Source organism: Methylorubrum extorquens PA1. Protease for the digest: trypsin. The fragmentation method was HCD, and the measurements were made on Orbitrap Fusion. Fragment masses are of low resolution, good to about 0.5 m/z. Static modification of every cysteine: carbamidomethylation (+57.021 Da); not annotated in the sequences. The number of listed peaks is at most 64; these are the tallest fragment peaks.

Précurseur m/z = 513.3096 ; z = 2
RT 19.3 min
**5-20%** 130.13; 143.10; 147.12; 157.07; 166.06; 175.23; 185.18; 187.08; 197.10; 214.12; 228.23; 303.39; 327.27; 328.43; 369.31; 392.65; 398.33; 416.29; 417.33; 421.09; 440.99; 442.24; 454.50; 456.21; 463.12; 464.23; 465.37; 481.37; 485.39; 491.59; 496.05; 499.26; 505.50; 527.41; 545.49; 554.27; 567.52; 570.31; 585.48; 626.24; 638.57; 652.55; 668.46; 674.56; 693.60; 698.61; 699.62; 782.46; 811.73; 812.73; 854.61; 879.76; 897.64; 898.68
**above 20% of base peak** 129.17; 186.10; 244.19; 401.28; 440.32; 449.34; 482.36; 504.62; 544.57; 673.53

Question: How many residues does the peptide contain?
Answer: Residues: 8.

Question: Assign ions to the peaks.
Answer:
ion	m/z
y1-18	129.17
y1	147.12
a2	197.10
y2	303.39
y3-18	398.33
y6(2+)	401.28
y3	416.29
b4-18	464.23
b4	482.36
p-18(2+)	504.62
y4-17	527.41
y4	544.57
y4 iso1	545.49
y5	673.53
y5 iso1	674.56
b7	879.76
y7-17	897.64
y7-17 iso1	898.68

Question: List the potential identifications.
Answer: (-17.03)-QLKEQLRK (99%)